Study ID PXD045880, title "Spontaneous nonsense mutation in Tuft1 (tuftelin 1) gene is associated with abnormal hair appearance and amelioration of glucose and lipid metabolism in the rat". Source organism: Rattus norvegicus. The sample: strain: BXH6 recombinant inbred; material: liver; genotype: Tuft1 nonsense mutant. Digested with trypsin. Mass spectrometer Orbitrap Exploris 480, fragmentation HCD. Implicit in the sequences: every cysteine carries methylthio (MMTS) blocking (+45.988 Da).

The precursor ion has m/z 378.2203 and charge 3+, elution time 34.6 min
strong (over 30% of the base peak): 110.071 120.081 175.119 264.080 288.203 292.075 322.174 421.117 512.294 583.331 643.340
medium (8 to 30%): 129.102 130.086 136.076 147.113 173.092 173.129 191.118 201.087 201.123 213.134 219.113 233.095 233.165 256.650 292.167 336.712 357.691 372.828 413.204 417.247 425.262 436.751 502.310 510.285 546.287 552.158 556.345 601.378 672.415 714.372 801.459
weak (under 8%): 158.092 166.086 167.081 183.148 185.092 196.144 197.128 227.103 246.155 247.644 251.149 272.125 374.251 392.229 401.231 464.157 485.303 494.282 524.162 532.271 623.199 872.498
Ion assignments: 120.081 Imm-F; 158.092 y1-NH3; 175.119 y1; 233.165 a2; 246.155 y2; 272.125 int(AEA); 336.712 y6++; 374.251 y3; 392.229 y7-H2O++; 401.231 y7++; 436.751 y8++; 502.310 y4; 510.285 y9++; 532.271 b5; 601.378 y5; 672.415 y6; 801.459 y7; 872.498 y8
Suggested sequence: LFAEAVQKAR
Confidence in the match: near certain
PTMs: none
Elemental formula: C51H85N15O14
Theoretical neutral mass: 1131.6400 Da
Error: -0.9 ppm
Explained intensity: 24%
Source protein: Carbamoyl-phosphate synthase [ammonia], mitochondrial (Cps1, P07756)
Residues: 1472-1481
Taxon: Rattus norvegicus
Precursor neutral mass: 1131.639 Da